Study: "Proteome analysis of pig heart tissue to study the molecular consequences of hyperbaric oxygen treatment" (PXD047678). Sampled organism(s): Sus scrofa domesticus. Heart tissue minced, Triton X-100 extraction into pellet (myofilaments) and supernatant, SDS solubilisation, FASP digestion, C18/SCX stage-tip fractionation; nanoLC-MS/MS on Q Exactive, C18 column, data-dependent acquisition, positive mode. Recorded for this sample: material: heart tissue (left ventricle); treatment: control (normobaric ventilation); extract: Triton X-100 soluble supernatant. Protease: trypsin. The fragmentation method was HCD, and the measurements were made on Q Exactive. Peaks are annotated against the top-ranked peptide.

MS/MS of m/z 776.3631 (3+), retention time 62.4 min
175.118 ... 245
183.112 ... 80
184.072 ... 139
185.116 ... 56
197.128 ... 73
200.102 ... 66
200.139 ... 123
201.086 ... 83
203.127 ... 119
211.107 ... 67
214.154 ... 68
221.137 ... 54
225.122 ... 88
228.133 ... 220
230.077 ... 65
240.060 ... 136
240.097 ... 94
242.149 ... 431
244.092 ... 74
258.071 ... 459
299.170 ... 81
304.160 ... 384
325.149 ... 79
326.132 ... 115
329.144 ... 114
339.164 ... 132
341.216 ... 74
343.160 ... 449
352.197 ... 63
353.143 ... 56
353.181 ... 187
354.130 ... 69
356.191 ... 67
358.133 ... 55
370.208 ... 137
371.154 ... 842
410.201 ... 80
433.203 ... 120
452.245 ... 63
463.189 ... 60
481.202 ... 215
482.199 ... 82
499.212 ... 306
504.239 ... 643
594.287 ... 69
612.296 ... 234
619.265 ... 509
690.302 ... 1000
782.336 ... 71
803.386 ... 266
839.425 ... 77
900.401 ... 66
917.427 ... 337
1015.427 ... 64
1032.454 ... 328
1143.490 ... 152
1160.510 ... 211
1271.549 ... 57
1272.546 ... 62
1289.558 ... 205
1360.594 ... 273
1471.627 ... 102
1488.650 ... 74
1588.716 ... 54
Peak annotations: 175.118 = y1 +R, 304.160 = y2 +E, 433.203 = y3 +E, 504.239 = y4 +A, 619.265 = y5 +D, 690.302 = y6 +A, 803.386 = y7 +L, 917.427 = y8 +N, 1032.454 = y9 +D, 1160.510 = y10 +Q, 1289.558 = y11 +E, 1360.594 = y12 +A, 1488.650 = y13 +Q, 258.071 = b2 +(+27.99)-ND, 371.154 = b3 +L, 499.212 = b4 +Q, 612.296 = b5 +L, 839.425 = b7 +QV, 900.401 = y8-NH3, 1015.427 = y9-NH3, 1143.490 = y10-NH3, 1271.549 = y11-H2O, 1471.627 = y13-NH3, 240.060 = b2-H2O, 353.143 = b3-H2O, 354.130 = b3-NH3, 481.202 = b4-H2O, 594.287 = b5-H2O, 230.077 = a2, 343.160 = a3, 200.102 = QA internal, 200.139 = QV-CO internal, 201.086 = AE internal, 214.154 = LQ-CO internal, 228.133 = QV internal, 242.149 = LQ internal, 244.092 = QD internal, 299.170 = VQA internal, 329.144 = QAE internal, 341.216 = LQV internal, 356.191 = QVQ internal, 358.133 = QDN internal, 370.208 = QLQ internal, 1272.546 = y11-H2O 13C
Proposed peptide: (+27.99)-NDLQLQVQAEQDNLADAEER [0.85]; other [0.15]
Modified residues: formylation on the N-terminus | Calculated monoisotopic mass: 2326.0673 Da | Precursor mass error: +0.1 ppm | Backbone bonds with an ion: 17 of 19 | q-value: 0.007 | Observed mass: 2326.067 Da